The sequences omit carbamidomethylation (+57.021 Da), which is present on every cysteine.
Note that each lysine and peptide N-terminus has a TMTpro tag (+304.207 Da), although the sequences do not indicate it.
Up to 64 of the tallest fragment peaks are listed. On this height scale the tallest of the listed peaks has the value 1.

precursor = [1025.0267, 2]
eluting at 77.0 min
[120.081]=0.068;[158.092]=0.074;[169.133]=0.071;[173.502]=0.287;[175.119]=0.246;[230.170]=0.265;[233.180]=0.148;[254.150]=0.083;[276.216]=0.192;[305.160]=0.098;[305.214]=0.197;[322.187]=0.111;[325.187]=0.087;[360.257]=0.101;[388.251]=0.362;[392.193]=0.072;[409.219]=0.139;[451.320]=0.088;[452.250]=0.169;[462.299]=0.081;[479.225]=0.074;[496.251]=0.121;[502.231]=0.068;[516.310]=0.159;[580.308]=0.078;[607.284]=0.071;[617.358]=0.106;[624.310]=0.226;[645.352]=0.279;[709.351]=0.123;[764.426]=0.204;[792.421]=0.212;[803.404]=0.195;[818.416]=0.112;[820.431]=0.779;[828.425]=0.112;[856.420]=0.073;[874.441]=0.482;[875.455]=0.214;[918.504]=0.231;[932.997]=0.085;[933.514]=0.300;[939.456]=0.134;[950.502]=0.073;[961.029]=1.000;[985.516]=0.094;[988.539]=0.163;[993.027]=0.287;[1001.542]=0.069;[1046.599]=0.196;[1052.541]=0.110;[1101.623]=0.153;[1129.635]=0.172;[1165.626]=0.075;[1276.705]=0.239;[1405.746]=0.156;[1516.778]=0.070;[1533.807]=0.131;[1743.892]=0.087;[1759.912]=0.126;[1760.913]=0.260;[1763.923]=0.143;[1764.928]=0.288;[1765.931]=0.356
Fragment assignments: 175.119 -> y1, 322.187 -> y2, 409.219 -> y3, 496.251 -> y4, 624.310 -> y6, 820.431 -> y8, 933.514 -> y9, 1046.599 -> y10, 452.250 -> b1, 580.308 -> b2, 709.351 -> b3, 856.420 -> b4, 158.092 -> y1-NH3, 305.160 -> y2-NH3, 392.193 -> y3-NH3, 479.225 -> y4-NH3, 607.284 -> y6-NH3, 803.404 -> y8-NH3, 1129.635 -> y11-CH4SO, 1276.705 -> y12-CH4SO, 1405.746 -> y13-CH4SO, 1533.807 -> y14-CH4SO, 516.310 -> b2-CH4SO, 645.352 -> b3-CH4SO, 792.421 -> b4-CH4SO, 939.456 -> b5-CH4SO, 1052.541 -> b6-CH4SO, 1165.626 -> b7-CH4SO, 828.425 -> a4, 993.027 -> parent-CH4SO^2, 254.150 -> int(PVG), 325.187 -> int(PVGA), 120.081 -> immonium F, 305.214 -> cleaved tag
Ranking:
1. M(ox)QEFM(ox)ILPVGASSFR, high, 99%
Mods: oxidation on M1 and oxidation on M5; Calculated monoisotopic mass: 2048.0396 Da; Error: -0.3 ppm; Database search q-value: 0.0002; Measured neutral mass: 2048.039 Da; Order not fixed by the main ion series: P8-V9, G10-A11

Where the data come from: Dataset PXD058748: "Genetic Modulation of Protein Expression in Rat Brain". Sample from Rattus norvegicus. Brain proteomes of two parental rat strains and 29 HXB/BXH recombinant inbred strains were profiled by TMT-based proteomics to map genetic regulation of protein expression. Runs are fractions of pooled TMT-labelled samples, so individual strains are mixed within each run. Experimental condition: material: whole brain. Proteins were cut into peptides with trypsin. Fragmentation by HCD; spectra measured on Orbitrap Fusion.